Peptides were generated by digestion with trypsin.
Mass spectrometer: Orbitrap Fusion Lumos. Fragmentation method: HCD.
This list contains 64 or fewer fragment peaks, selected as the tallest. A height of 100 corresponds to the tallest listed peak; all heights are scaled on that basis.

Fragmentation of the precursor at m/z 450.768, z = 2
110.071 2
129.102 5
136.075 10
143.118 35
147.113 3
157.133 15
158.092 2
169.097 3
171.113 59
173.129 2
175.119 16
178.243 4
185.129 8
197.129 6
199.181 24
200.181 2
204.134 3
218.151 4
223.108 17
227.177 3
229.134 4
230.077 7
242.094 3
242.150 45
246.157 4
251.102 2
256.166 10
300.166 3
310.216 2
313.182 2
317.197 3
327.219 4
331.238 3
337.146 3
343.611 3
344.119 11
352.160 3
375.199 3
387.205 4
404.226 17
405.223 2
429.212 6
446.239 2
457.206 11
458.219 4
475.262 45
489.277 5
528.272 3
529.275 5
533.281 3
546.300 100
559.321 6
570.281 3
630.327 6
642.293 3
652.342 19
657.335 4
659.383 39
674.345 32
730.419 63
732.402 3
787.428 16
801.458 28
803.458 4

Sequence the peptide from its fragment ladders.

Precursor at m/z 450.768 and 2+, hence neutral mass 899.521 Da.

Stepping through the y ions from the C-terminus, beginning from water plus a proton (19.018):
y1 175.119: +156.101 = R
y2 246.157: +71.038 = A
y3 317.197: +71.040 = A
y4 404.226: +87.029 = S
y5 475.262: +71.036 = A
y6 546.300: +71.038 = A
y7 659.383: +113.083 = L/I
y8 730.419: +71.036 = A
y9 801.458: +71.039 = A
Final y -> MH+: 99.07 = V

Series: b; read from: N-terminus; start: a proton (1.007):
b2 171.113: +170.106 = a gap, perhaps A + V, or G + L/I
b3 242.150: +71.037 = A

Peptide: VAALAASAAR | calculated mass: 899.519 Da. Telling L from I takes more than these masses.

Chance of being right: 99%
Fragment assignments: 143.118 -> a2, 157.133 -> internal AL-CO, 158.092 -> y1-NH3, 171.113 -> b2, 175.119 -> y1, 185.129 -> internal AL, 242.150 -> b3, 246.157 -> y2, 256.166 -> internal AAL, 300.166 -> y3-NH3, 317.197 -> y3, 404.226 -> y4, 475.262 -> y5, 529.275 -> y6-NH3, 546.300 -> y6, 659.383 -> y7, 730.419 -> y8, 801.458 -> y9